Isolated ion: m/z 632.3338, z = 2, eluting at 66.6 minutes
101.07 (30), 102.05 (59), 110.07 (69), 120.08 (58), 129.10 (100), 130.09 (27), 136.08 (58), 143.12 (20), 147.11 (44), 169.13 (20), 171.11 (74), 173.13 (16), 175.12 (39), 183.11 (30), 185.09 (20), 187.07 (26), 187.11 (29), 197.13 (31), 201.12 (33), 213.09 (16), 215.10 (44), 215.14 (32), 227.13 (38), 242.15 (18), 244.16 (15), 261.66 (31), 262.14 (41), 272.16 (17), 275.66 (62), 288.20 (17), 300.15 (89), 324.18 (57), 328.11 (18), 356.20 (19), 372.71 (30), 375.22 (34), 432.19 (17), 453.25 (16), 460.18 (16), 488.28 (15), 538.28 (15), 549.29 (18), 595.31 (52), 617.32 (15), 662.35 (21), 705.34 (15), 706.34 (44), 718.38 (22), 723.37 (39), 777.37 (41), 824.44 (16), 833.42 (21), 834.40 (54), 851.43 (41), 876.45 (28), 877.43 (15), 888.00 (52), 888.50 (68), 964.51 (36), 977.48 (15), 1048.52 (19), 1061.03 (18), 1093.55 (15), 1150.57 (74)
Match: IGEIQQGYLDK (confidence 99%)
Modified residues: none
Elemental formula: C56H90N14O19
Monoisotopic mass: 1262.6507 Da
Precursor error: +1.9 ppm
Explained intensity: 44%
Backbone bonds with an ion: 10 of 10
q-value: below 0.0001
Observed mass: 1262.653 Da
Stretches of unproven order: none
Assignments:
101.07 30 imm Q
102.05 59 imm E
110.07 69 ?
120.08 58 ?
129.10 100 y1-H2O
130.09 27 y1-NH3
136.08 58 imm Y
143.12 20 a2
147.11 44 y1
169.13 20 ?
171.11 74 b2
173.13 16 ?
175.12 39 ?
183.11 30 ?
185.09 20 ?
187.07 26 ?
187.11 29 ?
197.13 31 ?
201.12 33 ?
213.09 16 ?
215.10 44 ?
215.14 32 ?
227.13 38 ?
242.15 18 ?
244.16 15 ?
261.66 31 ?
262.14 41 y2
272.16 17 a3
275.66 62 ?
288.20 17 ?
300.15 89 b3
324.18 57 ?
328.11 18 ?
356.20 19 ?
372.71 30 ?
375.22 34 y3
432.19 17 ?
453.25 16 ?
460.18 16 ?
488.28 15 ?
538.28 15 y4
549.29 18 ?
595.31 52 y5
617.32 15 ?
662.35 21 ?
705.34 15 ?
706.34 44 y6-NH3
718.38 22 ?
723.37 39 y6
777.37 41 ?
824.44 16 ?
833.42 21 ?
834.40 54 y7-NH3
851.43 41 y7
876.45 28 ?
877.43 15 ?
888.00 52 ?
888.50 68 ?
964.51 36 y8
977.48 15 ?
1048.52 19 ?
1061.03 18 ?
1093.55 15 y9
1150.57 74 y10

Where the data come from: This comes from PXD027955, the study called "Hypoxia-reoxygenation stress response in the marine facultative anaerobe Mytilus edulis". Sample source (organism): Mytilus edulis. Experimental condition: material: digestive gland mitochondria; extract: phosphoprotein enrichment; treatment: hypoxia-reoxygenation (10 min anoxia, 15 min reoxygenation). Proteins were cut into peptides with trypsin. MS/MS acquired on Q Exactive.